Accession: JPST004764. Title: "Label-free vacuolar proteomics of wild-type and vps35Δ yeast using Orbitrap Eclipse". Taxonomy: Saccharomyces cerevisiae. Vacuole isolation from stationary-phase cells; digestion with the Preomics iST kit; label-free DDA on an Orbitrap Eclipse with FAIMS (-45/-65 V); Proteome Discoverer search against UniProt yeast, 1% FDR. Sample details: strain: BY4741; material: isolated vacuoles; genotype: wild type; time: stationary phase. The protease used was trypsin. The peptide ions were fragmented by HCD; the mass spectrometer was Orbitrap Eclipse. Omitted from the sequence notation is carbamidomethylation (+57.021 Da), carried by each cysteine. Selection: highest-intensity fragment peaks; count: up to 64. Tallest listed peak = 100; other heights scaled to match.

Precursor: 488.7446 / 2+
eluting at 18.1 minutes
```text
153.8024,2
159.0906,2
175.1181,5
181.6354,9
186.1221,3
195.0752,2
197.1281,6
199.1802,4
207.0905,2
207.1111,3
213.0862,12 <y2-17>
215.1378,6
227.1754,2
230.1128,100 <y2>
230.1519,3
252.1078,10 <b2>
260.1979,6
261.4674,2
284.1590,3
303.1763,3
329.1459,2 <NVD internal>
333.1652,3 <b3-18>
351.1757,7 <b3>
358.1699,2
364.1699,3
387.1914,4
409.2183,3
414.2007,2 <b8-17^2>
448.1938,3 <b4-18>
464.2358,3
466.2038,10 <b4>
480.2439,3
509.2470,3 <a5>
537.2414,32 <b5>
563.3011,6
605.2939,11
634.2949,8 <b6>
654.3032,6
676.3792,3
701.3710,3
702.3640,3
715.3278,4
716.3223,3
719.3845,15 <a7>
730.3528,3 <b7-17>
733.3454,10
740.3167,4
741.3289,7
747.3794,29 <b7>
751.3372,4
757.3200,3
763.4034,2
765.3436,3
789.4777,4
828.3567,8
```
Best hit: HNVDAPIPN
Confidence: very strong, 99%
Chemical formula: C42H65N13O14; Precursor error: -2.8 ppm; Cleavages seen: 6 of 8; From protein: Vacuolar amino acid transporter 3 (AVT3, P36062); Protein positions: 230-238; Protein's organism: Saccharomyces cerevisiae; Precursor neutral mass: 975.475 Da; Cleavage: one end was not made by the enzyme